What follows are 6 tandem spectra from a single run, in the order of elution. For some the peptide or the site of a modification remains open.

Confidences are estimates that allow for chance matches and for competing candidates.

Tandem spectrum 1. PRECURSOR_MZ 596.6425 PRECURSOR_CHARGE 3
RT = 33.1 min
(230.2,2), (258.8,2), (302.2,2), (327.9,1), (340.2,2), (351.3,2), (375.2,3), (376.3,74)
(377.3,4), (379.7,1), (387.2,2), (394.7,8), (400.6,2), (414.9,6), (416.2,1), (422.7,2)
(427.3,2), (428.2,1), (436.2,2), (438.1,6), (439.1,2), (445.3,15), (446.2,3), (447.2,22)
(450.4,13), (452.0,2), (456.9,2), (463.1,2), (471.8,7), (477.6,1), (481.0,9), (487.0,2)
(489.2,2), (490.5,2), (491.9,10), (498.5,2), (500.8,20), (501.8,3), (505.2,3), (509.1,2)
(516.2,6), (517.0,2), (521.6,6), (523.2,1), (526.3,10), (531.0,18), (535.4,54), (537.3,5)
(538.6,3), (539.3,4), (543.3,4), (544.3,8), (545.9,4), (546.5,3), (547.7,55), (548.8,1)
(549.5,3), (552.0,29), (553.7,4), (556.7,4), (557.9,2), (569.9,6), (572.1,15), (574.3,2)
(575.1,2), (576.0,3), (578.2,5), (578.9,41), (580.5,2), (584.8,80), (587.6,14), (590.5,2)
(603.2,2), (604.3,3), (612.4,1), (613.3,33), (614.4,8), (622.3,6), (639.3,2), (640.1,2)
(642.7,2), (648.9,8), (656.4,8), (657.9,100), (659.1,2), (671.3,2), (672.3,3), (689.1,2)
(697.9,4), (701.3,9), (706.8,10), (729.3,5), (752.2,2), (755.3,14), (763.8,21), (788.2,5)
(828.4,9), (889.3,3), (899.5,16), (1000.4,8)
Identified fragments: [(376.3, "y1"), (447.2, "y2"), (701.3, "y4"), (394.7, "y5^2"), (889.3, "y6"), (445.3, "y6^2"), (481.0, "y7^2"), (587.6, "y9^2"), (729.3, "b5"), (828.4, "b6"), (414.9, "b6^2"), (899.5, "b7"), (450.4, "b7^2"), (1000.4, "b8"), (500.8, "b8^2"), (544.3, "b9^2"), (671.3, "b11^2"), (706.8, "b12^2"), (491.9, "b8-H2O^2"), (535.4, "b9-H2O^2"), (622.3, "b11-H3PO4^2"), (657.9, "b12-H3PO4^2"), (578.9, "b10-H3PO4^2 or y9-H2O^2"), (377.3, "y1 iso1")]
Rank 1: (+229.16)-VVGEDVATSS(+79.97)SAK(+229.16)
Assignment confidence: 65%
Not ruled out: (+229.16)-VVGEDVATSSS(+79.97)AK(+229.16) (30%)
The site of the modification is ambiguous.
Observed mass: 1786.906 Da

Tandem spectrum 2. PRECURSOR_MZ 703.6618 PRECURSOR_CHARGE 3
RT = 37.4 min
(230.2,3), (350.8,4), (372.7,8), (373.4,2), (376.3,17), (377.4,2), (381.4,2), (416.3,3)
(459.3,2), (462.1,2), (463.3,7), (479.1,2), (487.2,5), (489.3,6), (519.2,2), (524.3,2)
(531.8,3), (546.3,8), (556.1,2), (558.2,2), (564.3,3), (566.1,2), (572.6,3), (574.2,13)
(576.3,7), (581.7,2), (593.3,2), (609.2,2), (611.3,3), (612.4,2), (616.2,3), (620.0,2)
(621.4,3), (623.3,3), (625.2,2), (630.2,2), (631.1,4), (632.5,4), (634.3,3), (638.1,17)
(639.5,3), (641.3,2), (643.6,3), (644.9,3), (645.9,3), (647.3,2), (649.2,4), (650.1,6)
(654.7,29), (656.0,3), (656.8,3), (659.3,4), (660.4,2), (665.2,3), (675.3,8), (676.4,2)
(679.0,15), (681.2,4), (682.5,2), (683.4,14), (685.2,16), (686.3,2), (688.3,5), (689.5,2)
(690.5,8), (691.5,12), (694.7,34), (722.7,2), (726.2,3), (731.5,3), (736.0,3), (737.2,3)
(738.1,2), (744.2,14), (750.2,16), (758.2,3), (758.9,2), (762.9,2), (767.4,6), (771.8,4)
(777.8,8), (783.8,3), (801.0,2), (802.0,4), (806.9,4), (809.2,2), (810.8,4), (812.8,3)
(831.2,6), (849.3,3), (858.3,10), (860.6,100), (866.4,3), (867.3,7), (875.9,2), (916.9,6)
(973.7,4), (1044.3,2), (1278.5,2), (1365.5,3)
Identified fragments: [(376.3, "y1"), (489.3, "y2"), (576.3, "y3"), (647.3, "y4"), (524.3, "y8^2"), (1278.5, "b10"), (1365.5, "b11"), (683.4, "b11^2"), (688.3, "y12-H3PO4^2"), (858.3, "b15-H2O^2"), (377.4, "y1 iso1")]
Rank 1: (+229.16)-STSMDS(+79.97)GSSESPASLK(+229.16)
Assignment confidence: 55%
Not ruled out: (+229.16)-STSMDSGS(+79.97)SESPASLK(+229.16) (20%); (+229.16)-STSMDSGSS(+79.97)ESPASLK(+229.16) (5%); anything else (20%)
The site of the modification is ambiguous.
Observed mass: 2107.964 Da

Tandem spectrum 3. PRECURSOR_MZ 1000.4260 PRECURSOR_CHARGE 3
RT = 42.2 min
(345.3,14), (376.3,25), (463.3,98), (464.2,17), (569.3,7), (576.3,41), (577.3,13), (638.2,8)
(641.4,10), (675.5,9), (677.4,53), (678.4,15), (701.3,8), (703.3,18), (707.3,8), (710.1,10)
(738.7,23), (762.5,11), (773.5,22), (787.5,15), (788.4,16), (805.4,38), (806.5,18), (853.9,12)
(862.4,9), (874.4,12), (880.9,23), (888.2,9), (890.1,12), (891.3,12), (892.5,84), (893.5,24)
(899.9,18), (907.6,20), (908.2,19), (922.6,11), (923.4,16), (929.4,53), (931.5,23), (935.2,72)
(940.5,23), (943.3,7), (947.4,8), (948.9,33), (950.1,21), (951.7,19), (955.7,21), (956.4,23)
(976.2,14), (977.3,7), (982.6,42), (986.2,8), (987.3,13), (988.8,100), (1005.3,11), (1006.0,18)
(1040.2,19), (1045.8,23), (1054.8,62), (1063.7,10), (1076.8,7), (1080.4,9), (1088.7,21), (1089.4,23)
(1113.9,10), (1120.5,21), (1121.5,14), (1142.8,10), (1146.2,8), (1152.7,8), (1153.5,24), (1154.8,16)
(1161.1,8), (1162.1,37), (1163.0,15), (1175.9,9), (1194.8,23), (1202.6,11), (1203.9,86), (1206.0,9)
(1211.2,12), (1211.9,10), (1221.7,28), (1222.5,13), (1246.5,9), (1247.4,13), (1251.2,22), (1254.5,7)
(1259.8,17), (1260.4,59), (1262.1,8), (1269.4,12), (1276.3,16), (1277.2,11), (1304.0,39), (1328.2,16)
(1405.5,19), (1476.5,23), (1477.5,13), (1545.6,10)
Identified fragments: [(376.3, "y1"), (463.3, "y2"), (576.3, "y3"), (677.4, "y4"), (805.4, "y5"), (892.5, "y6"), (1120.5, "y8"), (1221.7, "y9"), (675.5, "y10^2"), (762.5, "y12^2"), (862.4, "y14^2"), (1328.2, "y21^2"), (569.3, "b3"), (1276.3, "b8"), (1405.5, "b9"), (703.3, "b9^2"), (1476.5, "b10"), (738.7, "b10^2"), (940.5, "b14^2"), (1054.8, "b16^2"), (1162.1, "b18^2"), (1269.4, "b20^2"), (787.5, "y5-H2O"), (880.9, "b13-H2O^2"), (891.3, "b14-H3PO4^2"), (948.9, "b15-H3PO4^2"), (988.8, "b15-H2O^2"), (1203.9, "b19-H2O^2 or b19-NH3^2"), (1260.4, "b20-H2O^2 or b20-NH3^2"), (1304.0, "b21-H2O^2 or b21-NH3^2"), (464.2, "y2 iso1"), (577.3, "y3 iso1"), (678.4, "y4 iso1"), (806.5, "y5 iso1"), (893.5, "y6 iso1"), (1121.5, "y8 iso1"), (1222.5, "y9 iso1"), (1277.2, "b8 iso1"), (1477.5, "b10 iso1")]
Rank 1: (+229.16)-DSHS(+79.97)S(+79.97)EEDEASSQTDLSQTISK(+229.16)
Assignment confidence: 70%
Not ruled out: (+229.16)-DS(+79.97)HSS(+79.97)EEDEASSQTDLSQTISK(+229.16) (20%); (+229.16)-DS(+79.97)HS(+79.97)SEEDEASSQTDLSQTISK(+229.16) (5%)
The site of the modification is ambiguous.
Observed mass: 2998.256 Da

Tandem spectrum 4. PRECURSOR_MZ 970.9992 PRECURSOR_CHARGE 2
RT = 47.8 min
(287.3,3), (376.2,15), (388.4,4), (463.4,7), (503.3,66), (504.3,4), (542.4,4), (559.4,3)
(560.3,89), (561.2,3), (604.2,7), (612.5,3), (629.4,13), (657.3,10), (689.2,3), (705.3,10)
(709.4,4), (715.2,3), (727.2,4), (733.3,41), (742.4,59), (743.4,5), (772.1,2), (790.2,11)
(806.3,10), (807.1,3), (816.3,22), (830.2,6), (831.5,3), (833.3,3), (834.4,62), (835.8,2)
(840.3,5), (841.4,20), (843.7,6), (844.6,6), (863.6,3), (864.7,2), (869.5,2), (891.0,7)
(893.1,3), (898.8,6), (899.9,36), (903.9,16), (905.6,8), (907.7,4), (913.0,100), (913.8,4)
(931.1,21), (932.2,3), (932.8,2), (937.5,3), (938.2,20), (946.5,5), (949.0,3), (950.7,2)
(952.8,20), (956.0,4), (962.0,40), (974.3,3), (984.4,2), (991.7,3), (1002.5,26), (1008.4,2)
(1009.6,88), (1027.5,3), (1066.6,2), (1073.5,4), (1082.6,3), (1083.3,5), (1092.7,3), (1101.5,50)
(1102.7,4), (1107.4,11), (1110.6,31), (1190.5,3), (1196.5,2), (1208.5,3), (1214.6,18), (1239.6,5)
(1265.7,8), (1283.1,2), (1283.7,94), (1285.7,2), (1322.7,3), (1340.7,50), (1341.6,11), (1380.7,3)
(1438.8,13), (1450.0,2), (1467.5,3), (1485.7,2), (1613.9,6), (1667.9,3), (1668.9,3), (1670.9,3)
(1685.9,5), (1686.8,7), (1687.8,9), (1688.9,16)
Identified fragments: [(376.2, "y1"), (733.3, "y2"), (834.4, "y3"), (1380.7, "y7"), (742.4, "b4"), (1107.4, "b7"), (1208.5, "b8"), (984.4, "y4-NH3"), (503.3, "y5-H3PO4^2"), (1101.5, "y6-H3PO4"), (1190.5, "b8-H2O"), (1467.5, "b9-H3PO4"), (962.0, "prec-H2O^2"), (743.4, "b4 iso1")]
Rank 1: (+229.16)-HHGT(+79.97)PTS(+79.97)TK(+229.16)K(+229.16)
Assignment confidence: 70%
Not ruled out: (+229.16)-HHGT(+79.97)PTST(+79.97)K(+229.16)K(+229.16) (25%); (+229.16)-HHGT(+79.97)PT(+79.97)STK(+229.16)K(+229.16) (5%)
The site of the modification is ambiguous.
Observed mass: 1939.984 Da

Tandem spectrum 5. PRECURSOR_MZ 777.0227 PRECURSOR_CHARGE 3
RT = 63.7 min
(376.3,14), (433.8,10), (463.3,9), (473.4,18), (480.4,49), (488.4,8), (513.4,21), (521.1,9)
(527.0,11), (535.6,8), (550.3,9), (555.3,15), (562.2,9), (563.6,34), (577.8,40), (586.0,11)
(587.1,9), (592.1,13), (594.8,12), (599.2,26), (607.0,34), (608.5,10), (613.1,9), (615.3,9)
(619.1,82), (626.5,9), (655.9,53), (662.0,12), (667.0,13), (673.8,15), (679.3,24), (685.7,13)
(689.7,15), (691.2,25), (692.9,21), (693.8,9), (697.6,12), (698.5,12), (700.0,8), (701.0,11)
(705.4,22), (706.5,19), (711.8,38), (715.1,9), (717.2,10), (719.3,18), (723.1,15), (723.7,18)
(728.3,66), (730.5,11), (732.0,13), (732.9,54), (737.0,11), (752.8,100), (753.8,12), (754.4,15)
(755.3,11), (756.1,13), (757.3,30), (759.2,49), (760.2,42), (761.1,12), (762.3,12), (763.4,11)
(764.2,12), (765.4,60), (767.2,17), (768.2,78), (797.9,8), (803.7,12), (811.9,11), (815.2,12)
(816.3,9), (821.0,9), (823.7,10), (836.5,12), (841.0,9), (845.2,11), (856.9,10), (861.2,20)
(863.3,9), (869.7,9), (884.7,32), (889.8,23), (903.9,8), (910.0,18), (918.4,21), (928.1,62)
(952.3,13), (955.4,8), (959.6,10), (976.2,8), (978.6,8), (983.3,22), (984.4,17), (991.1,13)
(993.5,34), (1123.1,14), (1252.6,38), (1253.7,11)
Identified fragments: [(608.5, "y5"), (480.4, "y8^2"), (594.8, "y10^2"), (673.8, "y12^2"), (884.7, "b6"), (841.0, "b15-H3PO4^2"), (978.6, "b17-H3PO4^2")]
Rank 1: (+229.16)-ELDPSLVSANDS(+79.97)PSGM(+15.99)QTR
Assignment confidence: 55%
Not ruled out: (+229.16)-ELDPSLVSANDSPS(+79.97)GM(+15.99)QTR (25%); (+229.16)-ELDPSLVSANDSPSGM(+15.99)QT(+79.97)R (5%)
The site of the modification is ambiguous.
Observed mass: 2328.046 Da

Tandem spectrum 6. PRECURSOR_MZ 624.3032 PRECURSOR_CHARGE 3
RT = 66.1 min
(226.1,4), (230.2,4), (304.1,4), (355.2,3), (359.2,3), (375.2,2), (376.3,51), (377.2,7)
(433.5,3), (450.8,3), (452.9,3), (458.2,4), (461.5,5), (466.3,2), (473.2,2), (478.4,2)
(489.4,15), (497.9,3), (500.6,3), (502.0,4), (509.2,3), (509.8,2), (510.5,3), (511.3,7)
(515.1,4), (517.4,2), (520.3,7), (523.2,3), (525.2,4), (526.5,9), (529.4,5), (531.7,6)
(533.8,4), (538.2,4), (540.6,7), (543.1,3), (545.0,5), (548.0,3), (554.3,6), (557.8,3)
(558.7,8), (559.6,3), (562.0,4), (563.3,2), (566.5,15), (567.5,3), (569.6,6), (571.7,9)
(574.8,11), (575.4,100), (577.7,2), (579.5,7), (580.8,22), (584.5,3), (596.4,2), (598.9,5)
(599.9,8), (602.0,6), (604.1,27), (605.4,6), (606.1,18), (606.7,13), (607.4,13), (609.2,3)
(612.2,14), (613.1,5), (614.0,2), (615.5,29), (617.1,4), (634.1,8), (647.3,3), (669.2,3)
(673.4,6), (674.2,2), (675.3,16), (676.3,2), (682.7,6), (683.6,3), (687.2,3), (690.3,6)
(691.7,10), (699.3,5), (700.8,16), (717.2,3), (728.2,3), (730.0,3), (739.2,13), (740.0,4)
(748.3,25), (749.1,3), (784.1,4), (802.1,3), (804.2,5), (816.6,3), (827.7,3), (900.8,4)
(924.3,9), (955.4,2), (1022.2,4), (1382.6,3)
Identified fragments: [(376.3, "y1"), (489.4, "y2"), (604.1, "y3"), (675.3, "y4"), (602.0, "y10^2"), (700.8, "y12^2"), (304.1, "b3"), (669.2, "b6"), (691.7, "b14^2"), (748.3, "b15^2"), (739.2, "b15-H2O^2"), (377.2, "y1 iso1"), (676.3, "y4 iso1")]
Rank 1: (+42.01)-SSSS(+79.97)PTGQIASAADIK(+229.16)
Assignment confidence: 90%
Calculated mass: 1869.8924 Da | Mass error: -2.5 ppm | Intensity explained: 26% | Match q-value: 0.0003 | Observed mass: 1869.888 Da

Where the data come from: The sample was prepared from Homo sapiens. Experimental condition: strain: HEK293T; material: cells; extract: phosphopeptide enrichment (Fe-NTA); fraction: 4. Digestion protease: trypsin. Precursors were fragmented using CID; instrument: Orbitrap Fusion Lumos. Low-resolution MS/MS; allow 0.5 m/z on fragment masses.